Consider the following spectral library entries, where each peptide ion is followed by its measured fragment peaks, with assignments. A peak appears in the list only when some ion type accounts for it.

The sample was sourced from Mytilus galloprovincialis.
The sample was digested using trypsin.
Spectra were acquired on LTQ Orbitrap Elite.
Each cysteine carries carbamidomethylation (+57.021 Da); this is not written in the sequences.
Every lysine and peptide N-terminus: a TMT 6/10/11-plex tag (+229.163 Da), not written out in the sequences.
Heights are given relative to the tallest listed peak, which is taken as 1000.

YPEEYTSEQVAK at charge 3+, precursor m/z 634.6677
[
101.070 : 103 <Imm-Q>
102.055 : 164 <Imm-E>
136.076 : 683 <Imm-Y>
230.170 : 1000 <tag ion>
365.237 : 117 <a1>
376.275 : 479 <y1>
393.234 : 401 <b1>
447.313 : 826 <y2>
546.379 : 223 <y3>
591.333 : 114 <a3>
619.328 : 375 <b3>
720.371 : 190 <a4>
748.370 : 840 <b4>
911.432 : 194 <b5>
]
How sure: 99%

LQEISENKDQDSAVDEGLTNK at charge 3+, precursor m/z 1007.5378
[
230.170 : 1000 <tag ion>
315.259 : 181 <a1>
343.254 : 194 <b1>
376.276 : 162 <y1>
471.312 : 146 <b2>
490.319 : 134 <y2>
572.359 : 101 <a3>
591.365 : 154 <y3>
600.355 : 253 <b3>
685.443 : 50 <a4>
704.446 : 49 <y4>
713.439 : 154 <b4>
761.473 : 117 <y5>
800.471 : 71 <b5>
890.513 : 131 <y6>
923.477 : 45 <b12++>
929.513 : 64 <b6>
1005.539 : 102 <y7>
1104.604 : 49 <y8>
1262.676 : 145 <y10>
1515.838 : 134 <b9>
1758.923 : 162 <b11>
]
How sure: 99%

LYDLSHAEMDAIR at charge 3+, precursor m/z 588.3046
[
110.071 : 1000 <Imm-H>
136.076 : 101 <Imm-Y>
158.092 : 62 <y1-NH3>
175.119 : 260 <y1>
181.108 : 57 <int. HA-CO>
209.104 : 61 <int. HA>
225.098 : 59 <int. SH>
230.170 : 486 <tag ion>
271.177 : 74 <y2-NH3>
315.259 : 102 <a1>
343.254 : 176 <b1>
359.240 : 283 <y3>
506.318 : 115 <b2>
605.308 : 140 <y5>
621.345 : 954 <b3>
734.350 : 228 <y6>
734.430 : 286 <b4>
793.468 : 87 <a5>
803.453 : 177 <b5-H2O>
805.387 : 434 <y7>
821.461 : 321 <b5>
942.447 : 61 <y8>
]
How sure: 99%

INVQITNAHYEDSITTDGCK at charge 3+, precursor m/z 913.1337
[
110.071 : 1000 <Imm-H>
136.076 : 105 <Imm-Y>
181.108 : 64 <int. AH-CO>
209.103 : 67 <int. AH>
216.098 : 75 <int. TN>
230.170 : 675 <tag ion>
273.135 : 116 <int. HY-CO>
301.129 : 92 <int. HY>
315.260 : 78 <a1>
343.254 : 133 <b1>
376.275 : 160 <y1>
457.298 : 321 <b2>
528.371 : 176 <a3>
536.307 : 73 <y2>
556.365 : 387 <b3>
593.327 : 534 <y3>
656.428 : 81 <a4>
684.425 : 881 <b4>
708.353 : 157 <y4>
769.510 : 64 <a5>
797.509 : 329 <b5>
809.402 : 159 <y5>
880.542 : 171 <b6-H2O>
898.557 : 254 <b6>
910.451 : 283 <y6>
1012.598 : 432 <b7>
1023.526 : 73 <y7>
1083.633 : 565 <b8>
1110.567 : 113 <y8>
1225.583 : 64 <y9>
1354.626 : 64 <y10>
1355.617 : 96 <y10 isotope>
1517.691 : 69 <y11>
]
How sure: 99%